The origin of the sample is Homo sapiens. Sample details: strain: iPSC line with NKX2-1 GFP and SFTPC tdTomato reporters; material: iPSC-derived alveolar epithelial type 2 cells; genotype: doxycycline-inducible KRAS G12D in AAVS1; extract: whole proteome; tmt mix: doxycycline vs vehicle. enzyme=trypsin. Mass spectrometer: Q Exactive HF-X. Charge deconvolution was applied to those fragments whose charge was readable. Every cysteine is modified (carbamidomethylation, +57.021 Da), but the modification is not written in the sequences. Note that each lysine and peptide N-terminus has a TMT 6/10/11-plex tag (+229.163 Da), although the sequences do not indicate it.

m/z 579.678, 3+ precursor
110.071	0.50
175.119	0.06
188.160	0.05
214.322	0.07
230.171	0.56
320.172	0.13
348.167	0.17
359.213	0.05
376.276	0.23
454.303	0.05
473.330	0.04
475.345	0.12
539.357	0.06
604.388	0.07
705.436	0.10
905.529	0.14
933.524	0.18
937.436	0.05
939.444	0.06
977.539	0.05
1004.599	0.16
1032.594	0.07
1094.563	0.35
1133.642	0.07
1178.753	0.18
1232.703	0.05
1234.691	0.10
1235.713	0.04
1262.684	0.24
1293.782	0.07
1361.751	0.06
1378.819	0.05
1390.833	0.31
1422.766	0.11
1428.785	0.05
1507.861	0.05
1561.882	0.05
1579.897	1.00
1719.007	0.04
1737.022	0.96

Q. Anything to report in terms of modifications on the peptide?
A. Nope.

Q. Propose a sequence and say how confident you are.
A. EKGCVTEVK
How sure: 0.99

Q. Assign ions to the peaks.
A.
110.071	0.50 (none)
175.119	0.06 (none)
188.160	0.05 (none)
214.322	0.07 (none)
230.171	0.56 (intact tag)
320.172	0.13 (none)
348.167	0.17 (none)
359.213	0.05 (b1)
376.276	0.23 (y1)
454.303	0.05 (none)
473.330	0.04 (none)
475.345	0.12 (y2)
539.357	0.06 (none)
604.388	0.07 (y3)
705.436	0.10 (y4)
905.529	0.14 (a4)
933.524	0.18 (b4)
937.436	0.05 (none)
939.444	0.06 (none)
977.539	0.05 (none)
1004.599	0.16 (a5)
1032.594	0.07 (b5)
1094.563	0.35 (none)
1133.642	0.07 (b6)
1178.753	0.18 (none)
1232.703	0.05 (none)
1234.691	0.10 (a7)
1235.713	0.04 (none)
1262.684	0.24 (b7)
1293.782	0.07 (none)
1361.751	0.06 (b8)
1378.819	0.05 (y8)
1390.833	0.31 (none)
1422.766	0.11 (none)
1428.785	0.05 (none)
1507.861	0.05 (none)
1561.882	0.05 (none)
1579.897	1.00 (none)
1719.007	0.04 (none)
1737.022	0.96 (prec)